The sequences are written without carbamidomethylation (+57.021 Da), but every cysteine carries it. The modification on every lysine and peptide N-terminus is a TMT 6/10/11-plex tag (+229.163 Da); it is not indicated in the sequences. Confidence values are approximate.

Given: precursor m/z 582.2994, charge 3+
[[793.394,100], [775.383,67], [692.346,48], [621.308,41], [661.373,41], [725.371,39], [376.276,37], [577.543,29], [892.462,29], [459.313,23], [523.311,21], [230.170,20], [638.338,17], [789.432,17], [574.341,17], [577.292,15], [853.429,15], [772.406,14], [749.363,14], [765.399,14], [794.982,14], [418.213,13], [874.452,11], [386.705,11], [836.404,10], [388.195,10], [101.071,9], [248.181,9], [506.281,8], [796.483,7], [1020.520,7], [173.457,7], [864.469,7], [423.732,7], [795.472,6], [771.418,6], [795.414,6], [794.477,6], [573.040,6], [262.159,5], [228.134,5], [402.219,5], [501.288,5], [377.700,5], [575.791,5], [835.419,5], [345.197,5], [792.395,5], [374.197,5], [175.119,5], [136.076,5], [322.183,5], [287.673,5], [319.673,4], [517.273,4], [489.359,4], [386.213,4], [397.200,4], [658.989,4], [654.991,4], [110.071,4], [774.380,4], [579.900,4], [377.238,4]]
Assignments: Q immonium at 101.071, int(VQ) at 228.134, cleaved tag at 230.170, y2++ at 262.159, y3-CH4SO++ at 287.673, y3++ at 319.673, y1 at 376.276, b1 at 377.238, y5-H2O++ at 418.213, y2-CH4SO at 459.313, b2 at 506.281, y2 at 523.311, y3-CH4SO at 574.341, b3 at 621.308, y3 at 638.338, y4-CH4SO at 661.373, b4 at 692.346, y4 at 725.371, a5 at 765.399, b5-H2O at 775.383, y5-CH4SO at 789.432, b5 at 793.394, y5-H2O at 835.419, y5-NH3 at 836.404, y5 at 853.429, a6 at 864.469, b6-H2O at 874.452, b6 at 892.462, b7 at 1020.520
Shortlist:
#1 FEDATVQSDM[Oxidation]K [high]
PTMs: oxidation on M10; Formula: C69[13C]8H123N15[15N]2O26S; Protein: Heat shock-related 70 kDa protein 2 (HSPA2, P54652); Location: 79-89; Organism: Homo sapiens; Order not shown by the fragments: none

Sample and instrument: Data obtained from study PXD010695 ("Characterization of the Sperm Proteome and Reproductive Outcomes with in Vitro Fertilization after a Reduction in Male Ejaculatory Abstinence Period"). Organism of origin: Homo sapiens. The sample: material: sperm from semen; clinical group: normal. Proteins were digested with trypsin. Instrument and fragmentation method: Orbitrap Fusion, HCD.